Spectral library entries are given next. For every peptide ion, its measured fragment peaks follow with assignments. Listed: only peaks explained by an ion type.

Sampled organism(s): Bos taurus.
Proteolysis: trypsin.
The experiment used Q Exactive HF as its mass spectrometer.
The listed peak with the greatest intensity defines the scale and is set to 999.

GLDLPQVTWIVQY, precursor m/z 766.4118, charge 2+
  286.14;999 [b3]
  292.13;991 [y2-H2O]
  228.13;598 [QV internal]
  293.11;587 [y2-NH3]
  325.19;562 [PQV internal]
  310.14;409 [y2]
  226.12;407 [PQ internal]
  171.11;369 [b2]
  182.08;344 [y1]
  288.13;323 [TW internal]
  136.08;320 [immonium Y]
  143.12;291 [a2]
  401.22;261 [TWI internal]
  725.39;246 [PQVTWI internal]
  371.23;222 [a4]
  612.31;182 [PQVTW internal]
  500.29;169 [VTWI internal]
  426.24;153 [PQVT internal]
  409.21;142 [y3]
  824.46;140 [b8]
  201.12;138 [VT internal]
  399.23;117 [b4]
  1010.53;115 [b9]
  159.09;100 [immonium W]
  300.17;97 [WI internal]
  723.40;89 [b7]
  185.17;81 [IV-CO internal]
  272.17;80 [WI-CO internal]
  213.16;80 [IV internal]
  708.37;80 [y5]
Estimated probability: 99%

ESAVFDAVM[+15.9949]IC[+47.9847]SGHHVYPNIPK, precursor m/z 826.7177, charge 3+
  244.17;999 [y2]
  568.35;876 [y5]
  270.11;448 [b3-H2O]
  288.12;396 [b3]
  731.41;321 [y6]
  369.18;216 [b4-H2O]
  359.19;183 [a4]
  199.07;182 [b2-H2O]
  1399.64;179 [y12]
  1161.61;174 [y10]
  226.16;174 [y2-H2O]
  387.19;158 [b4]
  700.32;143 [y12++]
  1248.65;142 [y11]
  357.25;138 [y3]
  830.39;138 [y14++]
  212.10;126 [PN internal]
  325.19;125 [PNI internal]
  624.83;122 [y11++]
  581.31;121 [y10++]
  1046.49;116 [y18++]
  967.54;103 [y8]
  756.87;101 [y13++]
  258.14;96 [SAV internal]
  217.08;93 [b2]
  702.31;86 [b7-H2O]
Estimated probability: 90%

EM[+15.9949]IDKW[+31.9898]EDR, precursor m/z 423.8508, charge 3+
  497.23;999 [y7++]
  175.12;855 [y1]
  440.69;577 [y6++]
  259.08;523 [b2-H2O]
  383.18;347 [y5++]
  102.06;345 [a1]
  637.26;293 [y4]
  419.19;261 [y3]
  290.15;244 [y2]
Estimated probability: 90%